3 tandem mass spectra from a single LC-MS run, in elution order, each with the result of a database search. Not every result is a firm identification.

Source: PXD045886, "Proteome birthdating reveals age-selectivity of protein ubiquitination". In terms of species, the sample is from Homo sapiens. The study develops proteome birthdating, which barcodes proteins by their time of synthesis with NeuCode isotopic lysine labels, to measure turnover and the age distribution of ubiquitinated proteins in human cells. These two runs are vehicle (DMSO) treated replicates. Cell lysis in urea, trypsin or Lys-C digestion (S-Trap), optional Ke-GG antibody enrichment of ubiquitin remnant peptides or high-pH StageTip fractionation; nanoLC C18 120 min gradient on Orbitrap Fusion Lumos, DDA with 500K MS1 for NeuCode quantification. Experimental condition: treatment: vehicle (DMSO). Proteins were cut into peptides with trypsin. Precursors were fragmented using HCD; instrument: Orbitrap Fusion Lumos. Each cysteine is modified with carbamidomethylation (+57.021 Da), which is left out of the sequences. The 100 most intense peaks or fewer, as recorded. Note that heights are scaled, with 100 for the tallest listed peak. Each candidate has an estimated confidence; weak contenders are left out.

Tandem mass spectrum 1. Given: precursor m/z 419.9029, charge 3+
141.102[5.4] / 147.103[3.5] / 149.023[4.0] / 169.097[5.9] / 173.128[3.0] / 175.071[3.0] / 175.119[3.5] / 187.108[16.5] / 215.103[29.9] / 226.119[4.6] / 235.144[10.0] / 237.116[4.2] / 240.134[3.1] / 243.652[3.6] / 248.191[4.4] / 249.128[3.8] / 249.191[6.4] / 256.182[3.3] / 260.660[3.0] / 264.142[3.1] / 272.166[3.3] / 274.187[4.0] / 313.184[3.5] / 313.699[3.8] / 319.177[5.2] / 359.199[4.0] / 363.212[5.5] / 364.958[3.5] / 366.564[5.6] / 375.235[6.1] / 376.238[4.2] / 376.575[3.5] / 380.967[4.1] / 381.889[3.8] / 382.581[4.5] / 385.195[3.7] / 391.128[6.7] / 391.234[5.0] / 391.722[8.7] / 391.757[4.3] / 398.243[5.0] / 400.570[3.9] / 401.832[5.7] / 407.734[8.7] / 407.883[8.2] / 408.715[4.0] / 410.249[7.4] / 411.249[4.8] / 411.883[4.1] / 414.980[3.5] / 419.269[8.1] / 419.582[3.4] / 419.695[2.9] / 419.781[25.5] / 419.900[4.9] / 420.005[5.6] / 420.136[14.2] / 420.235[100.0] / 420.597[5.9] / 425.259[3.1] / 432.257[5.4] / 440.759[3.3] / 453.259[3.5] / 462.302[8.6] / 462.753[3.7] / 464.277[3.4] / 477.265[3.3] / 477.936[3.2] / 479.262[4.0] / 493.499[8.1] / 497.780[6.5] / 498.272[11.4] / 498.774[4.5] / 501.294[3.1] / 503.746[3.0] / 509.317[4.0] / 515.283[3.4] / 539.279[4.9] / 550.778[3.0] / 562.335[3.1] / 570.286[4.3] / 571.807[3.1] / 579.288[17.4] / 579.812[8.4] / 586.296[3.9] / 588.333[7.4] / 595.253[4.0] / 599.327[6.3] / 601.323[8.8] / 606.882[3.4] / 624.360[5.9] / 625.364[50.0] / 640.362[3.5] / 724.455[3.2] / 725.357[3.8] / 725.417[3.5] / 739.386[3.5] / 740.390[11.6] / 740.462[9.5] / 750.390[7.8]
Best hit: no peptide assigned

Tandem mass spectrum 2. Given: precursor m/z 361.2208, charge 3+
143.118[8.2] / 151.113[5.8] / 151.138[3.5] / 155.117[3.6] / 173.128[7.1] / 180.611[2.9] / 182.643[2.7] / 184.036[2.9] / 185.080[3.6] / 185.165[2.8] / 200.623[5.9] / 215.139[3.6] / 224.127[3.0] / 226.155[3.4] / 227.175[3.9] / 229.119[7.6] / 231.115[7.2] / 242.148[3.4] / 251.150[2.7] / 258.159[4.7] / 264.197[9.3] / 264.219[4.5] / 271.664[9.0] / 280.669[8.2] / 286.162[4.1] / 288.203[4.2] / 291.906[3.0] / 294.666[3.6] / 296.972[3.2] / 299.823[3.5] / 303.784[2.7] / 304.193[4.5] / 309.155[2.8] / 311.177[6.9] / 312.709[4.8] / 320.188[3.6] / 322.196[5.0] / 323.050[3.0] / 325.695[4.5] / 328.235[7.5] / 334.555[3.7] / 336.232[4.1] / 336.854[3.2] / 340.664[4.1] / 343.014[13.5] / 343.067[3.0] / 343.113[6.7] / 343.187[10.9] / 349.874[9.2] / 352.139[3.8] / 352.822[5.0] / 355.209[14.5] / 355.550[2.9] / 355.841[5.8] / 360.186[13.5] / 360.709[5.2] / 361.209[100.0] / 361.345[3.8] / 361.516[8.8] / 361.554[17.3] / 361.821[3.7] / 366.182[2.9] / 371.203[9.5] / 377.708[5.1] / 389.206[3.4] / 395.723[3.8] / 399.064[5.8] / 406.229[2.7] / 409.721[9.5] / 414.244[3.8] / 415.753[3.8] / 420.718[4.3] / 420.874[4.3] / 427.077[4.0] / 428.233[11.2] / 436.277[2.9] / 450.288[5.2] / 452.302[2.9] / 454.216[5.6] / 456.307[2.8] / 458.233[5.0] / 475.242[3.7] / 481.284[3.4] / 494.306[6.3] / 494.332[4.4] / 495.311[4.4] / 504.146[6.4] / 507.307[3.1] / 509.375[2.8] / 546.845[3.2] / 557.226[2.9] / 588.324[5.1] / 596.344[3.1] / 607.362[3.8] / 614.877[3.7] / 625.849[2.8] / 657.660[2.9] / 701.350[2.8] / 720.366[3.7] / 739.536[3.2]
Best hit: unassigned

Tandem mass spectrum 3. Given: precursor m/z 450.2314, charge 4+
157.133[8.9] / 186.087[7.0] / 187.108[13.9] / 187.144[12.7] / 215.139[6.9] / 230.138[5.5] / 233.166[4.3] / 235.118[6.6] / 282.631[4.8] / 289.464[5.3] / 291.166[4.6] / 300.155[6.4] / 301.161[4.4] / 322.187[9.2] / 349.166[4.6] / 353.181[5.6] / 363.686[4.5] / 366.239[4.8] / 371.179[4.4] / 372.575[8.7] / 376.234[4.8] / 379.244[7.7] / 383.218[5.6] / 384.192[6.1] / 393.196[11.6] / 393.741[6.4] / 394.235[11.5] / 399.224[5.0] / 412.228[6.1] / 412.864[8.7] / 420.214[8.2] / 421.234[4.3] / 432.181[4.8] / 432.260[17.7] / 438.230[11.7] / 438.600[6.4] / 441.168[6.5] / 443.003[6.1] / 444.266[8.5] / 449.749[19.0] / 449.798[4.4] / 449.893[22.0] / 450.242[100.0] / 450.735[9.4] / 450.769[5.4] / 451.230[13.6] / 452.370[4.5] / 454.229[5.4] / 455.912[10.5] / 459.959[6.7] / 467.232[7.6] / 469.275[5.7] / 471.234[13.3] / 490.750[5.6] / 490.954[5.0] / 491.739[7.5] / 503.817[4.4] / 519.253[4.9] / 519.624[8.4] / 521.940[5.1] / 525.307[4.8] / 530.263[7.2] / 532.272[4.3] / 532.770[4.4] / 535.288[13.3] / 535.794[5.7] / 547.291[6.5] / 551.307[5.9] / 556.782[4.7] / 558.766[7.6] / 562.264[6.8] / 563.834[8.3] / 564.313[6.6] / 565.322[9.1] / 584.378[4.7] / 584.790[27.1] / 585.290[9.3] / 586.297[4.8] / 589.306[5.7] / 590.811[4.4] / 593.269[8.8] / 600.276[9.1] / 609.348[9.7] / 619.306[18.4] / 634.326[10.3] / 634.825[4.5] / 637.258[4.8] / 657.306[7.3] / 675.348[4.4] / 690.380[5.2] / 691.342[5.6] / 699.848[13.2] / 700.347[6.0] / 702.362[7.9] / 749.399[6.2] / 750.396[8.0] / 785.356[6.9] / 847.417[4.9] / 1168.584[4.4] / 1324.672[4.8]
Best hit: ALDVMVSTFHK[GG]YSGK as its M+1 isotope (prob. 0.98)
Elemental formula: C80H125N21O24S
Bond coverage: 7 of 14
Explained peaks:
y3 291.166
y4 454.229
y7++ 490.750
y9 1168.584
y9++ 584.790
y10++ 634.326
y11++ 699.848
b3 300.155
b4 399.224
b5 530.263
y2-NH3 187.108
y8-H2O++ 532.272
a2 157.133
y8-H2O++ M+1 532.770
y9++ M+1 585.290
y10++ M+1 634.825
y11++ M+1 700.347